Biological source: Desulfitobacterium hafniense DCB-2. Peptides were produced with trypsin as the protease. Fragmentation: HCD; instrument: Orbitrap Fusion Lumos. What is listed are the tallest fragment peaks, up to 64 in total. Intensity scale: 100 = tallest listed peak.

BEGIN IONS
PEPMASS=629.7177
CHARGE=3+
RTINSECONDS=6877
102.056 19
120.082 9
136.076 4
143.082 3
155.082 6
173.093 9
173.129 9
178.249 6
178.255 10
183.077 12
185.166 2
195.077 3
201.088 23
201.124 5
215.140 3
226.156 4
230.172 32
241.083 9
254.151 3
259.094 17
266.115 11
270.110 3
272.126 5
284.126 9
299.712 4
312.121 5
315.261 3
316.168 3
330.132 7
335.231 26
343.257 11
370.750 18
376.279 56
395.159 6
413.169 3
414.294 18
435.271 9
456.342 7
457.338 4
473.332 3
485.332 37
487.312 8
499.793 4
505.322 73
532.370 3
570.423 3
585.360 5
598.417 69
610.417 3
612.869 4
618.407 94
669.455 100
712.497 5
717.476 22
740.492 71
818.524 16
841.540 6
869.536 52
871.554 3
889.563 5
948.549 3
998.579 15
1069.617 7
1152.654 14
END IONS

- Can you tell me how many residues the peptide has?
  A total of 14 residues.

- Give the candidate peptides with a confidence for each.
  (tmt)-LAALAAEEATVLEK(tmt) (99%)

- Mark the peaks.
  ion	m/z
imm(E)	102.056
AA internal	143.082
AT-H2O internal	155.082
AT internal	173.093
TV-CO internal	173.129
AE-H2O internal	183.077
AE internal	201.088
TV internal	201.124
cleaved tag	230.172
EE-H2O internal	241.083
EE internal	259.094
AAE internal	272.126
AEE-H2O internal	312.121
a1	315.261
AEE internal	330.132
b1	343.257
y1	376.279
b2	414.294
a3	457.338
b3	485.332
y2-H2O	487.312
y2	505.322
a4	570.423
b4	598.417
y3	618.407
b5	669.455
a6	712.497
y4	717.476
b6	740.492
y5	818.524
a7	841.540
b7	869.536
y6-H2O	871.554
y6	889.563
b8	998.579
b9	1069.617
b10-H2O	1152.654

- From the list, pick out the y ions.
  y1, y2, y3, y4, y5 and y6.